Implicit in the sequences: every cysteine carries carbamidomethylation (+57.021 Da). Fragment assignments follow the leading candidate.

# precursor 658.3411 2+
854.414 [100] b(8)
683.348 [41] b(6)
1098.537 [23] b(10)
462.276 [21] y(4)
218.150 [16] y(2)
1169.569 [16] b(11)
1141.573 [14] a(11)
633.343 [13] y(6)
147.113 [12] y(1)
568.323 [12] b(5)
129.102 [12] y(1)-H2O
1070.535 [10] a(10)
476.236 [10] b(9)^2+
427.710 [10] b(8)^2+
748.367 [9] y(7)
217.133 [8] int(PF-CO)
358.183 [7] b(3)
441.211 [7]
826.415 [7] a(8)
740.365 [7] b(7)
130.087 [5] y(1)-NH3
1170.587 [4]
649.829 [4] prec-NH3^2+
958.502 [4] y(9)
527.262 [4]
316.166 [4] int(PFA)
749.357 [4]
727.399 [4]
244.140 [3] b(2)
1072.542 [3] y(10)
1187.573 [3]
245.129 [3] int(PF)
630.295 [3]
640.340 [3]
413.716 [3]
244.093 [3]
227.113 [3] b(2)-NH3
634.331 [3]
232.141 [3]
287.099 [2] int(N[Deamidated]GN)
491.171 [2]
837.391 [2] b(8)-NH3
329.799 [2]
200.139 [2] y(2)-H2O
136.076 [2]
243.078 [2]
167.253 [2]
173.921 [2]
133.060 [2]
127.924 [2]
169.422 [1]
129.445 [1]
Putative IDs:
1. SRNPLN[Deamidated]GNPFAK (99%)
Mods: deamidation on N6; Chemical formula: C57H90N18O18; Share of listed intensity explained: 86%; Backbone bonds with an ion: 9 of 11; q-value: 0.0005

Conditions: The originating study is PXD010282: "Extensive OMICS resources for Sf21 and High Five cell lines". Organisms in this study: Spodoptera frugiperda and Trichoplusia ni. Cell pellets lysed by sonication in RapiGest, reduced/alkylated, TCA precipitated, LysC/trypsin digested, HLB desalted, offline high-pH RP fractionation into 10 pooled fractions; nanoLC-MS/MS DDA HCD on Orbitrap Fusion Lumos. Sample details: strain: High Five; material: cells; extract: tryptic peptides, high pH reversed-phase prefractionated; method: MaxQuant Andromeda peak list, HCD FTMS. The protease here was trypsin. Where isotope peaks gave a fragment's charge, it was converted to its singly charged m/z.